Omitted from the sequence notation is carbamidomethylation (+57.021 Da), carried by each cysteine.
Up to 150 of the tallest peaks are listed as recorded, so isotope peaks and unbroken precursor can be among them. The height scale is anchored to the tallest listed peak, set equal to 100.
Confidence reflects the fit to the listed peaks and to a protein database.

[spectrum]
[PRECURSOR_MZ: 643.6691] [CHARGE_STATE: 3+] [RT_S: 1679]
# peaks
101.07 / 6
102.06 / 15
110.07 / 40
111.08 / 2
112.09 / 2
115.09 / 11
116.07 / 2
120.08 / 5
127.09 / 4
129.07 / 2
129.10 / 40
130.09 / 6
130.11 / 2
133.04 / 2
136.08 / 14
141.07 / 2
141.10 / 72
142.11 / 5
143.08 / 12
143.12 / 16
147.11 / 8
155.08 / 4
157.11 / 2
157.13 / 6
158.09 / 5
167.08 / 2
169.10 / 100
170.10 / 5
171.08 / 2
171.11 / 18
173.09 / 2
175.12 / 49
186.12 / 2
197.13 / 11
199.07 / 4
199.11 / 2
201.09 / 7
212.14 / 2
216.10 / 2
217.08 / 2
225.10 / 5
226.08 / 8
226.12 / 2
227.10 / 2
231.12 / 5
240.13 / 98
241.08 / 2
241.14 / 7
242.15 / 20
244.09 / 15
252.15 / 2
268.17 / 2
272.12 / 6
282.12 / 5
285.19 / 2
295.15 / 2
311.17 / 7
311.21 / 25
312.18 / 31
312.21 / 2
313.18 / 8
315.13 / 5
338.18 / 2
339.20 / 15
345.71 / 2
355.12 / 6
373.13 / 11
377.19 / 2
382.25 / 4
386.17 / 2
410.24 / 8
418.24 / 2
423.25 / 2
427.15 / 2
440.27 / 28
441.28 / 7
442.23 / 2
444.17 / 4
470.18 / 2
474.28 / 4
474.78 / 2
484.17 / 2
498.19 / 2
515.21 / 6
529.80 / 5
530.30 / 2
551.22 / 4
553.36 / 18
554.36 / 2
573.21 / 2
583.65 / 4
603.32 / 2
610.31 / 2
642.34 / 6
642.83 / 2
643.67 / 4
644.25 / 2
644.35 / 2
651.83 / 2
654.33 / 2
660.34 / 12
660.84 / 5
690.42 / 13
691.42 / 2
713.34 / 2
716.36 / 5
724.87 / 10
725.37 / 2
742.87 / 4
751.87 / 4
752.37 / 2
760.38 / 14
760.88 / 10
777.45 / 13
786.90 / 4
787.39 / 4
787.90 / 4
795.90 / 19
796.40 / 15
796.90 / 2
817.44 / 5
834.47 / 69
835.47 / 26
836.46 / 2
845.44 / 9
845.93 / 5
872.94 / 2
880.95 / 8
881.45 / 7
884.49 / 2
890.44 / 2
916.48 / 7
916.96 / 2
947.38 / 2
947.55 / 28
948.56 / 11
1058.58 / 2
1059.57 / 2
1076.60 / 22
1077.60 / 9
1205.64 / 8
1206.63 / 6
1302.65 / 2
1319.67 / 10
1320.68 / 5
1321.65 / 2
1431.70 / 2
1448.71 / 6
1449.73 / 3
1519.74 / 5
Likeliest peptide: PAAVAAENEEIGSHIKHR
Chance of being right: 0.99
Modifications: none
Formula: C82H133N27O27
Calculated monoisotopic mass: 1927.9864 Da
Precursor mass error: -0.5 ppm
Explained intensity: 83%
Measured neutral mass: 1927.985 Da
Order not shown by the fragments: none
Fragment matches:
y(1) 175.12
y(2) 312.18
y(3) 440.27
y(4) 553.36
y(5) 690.42
y(5) 2+ 345.71
y(6) 777.45
y(7) 834.47
y(8) 947.55
y(8) 2+ 474.28
y(9) 1076.60
y(10) 1205.64
y(10) 2+ 603.32
y(11) 1319.67
y(11) 2+ 660.34
y(12) 1448.71
y(12) 2+ 724.87
y(13) 1519.74
y(13) 2+ 760.38
y(14) 2+ 795.90
y(15) 2+ 845.44
y(16) 2+ 880.95
y(17) 2+ 916.48
b(2) 169.10
b(3) 240.13
b(4) 339.20
b(5) 410.24
b(7) 610.31
y(1)-H2O 157.11
y(1)-NH3 158.09
y(2)-NH3 295.15
y(3)-NH3 423.25
y(7)-NH3 817.44
y(9)-H2O 1058.58
y(9)-H2O 2+ 529.80
y(11)-NH3 1302.65
y(11)-NH3 2+ 651.83
y(12)-NH3 1431.70
y(12)-NH3 2+ 716.36
y(13)-NH3 2+ 751.87
y(14)-H2O 2+ 786.90
a(2) 141.10
a(3) 212.14
a(4) 311.21
a(5) 382.25
parent 3+ 643.67
internal AA-CO 115.09
internal AA 143.08
internal AV-CO 143.12
internal AV 171.11
internal AE-CO 173.09
internal AE 201.09
internal EN-CO 216.10
internal SH 225.10
internal EN-H2O 226.08
internal AAV 242.15
internal EN 244.09
internal AAE 272.12
internal GSH 282.12
internal AAVA 313.18
internal AEN 315.13
internal SHI 338.18
internal ENE-H2O 355.12
internal ENE 373.13
internal AAEN 386.17
internal AENE 444.17
immonium E 102.06
immonium H 110.07
immonium R-NH3 112.09
immonium H isotope 111.08
a(2) isotope 142.11
b(2) isotope 170.10
b(3) isotope 241.14
a(4) isotope 312.21
y(3) isotope 441.28
y(8) 2+ isotope 474.78
y(9)-H2O 2+ isotope 530.30
y(4) isotope 554.36
y(11) 2+ isotope 660.84
y(5) isotope 691.42
y(12) 2+ isotope 725.37
y(13)-NH3 2+ isotope 752.37
y(13) 2+ isotope 760.88
y(14) 2+ isotope 796.40
y(14) 2+ 2nd isotope 796.90
y(7) isotope 835.47
y(16) 2+ isotope 881.45
y(8) isotope 948.56
y(9)-H2O isotope 1059.57
y(9) isotope 1077.60
y(11) isotope 1320.68

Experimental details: Taxonomy: Homo sapiens. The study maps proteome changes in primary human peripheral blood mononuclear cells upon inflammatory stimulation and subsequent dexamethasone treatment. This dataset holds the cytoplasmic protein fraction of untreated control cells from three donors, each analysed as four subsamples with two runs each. The proteins underwent trypsin digestion. Fragmentation: HCD.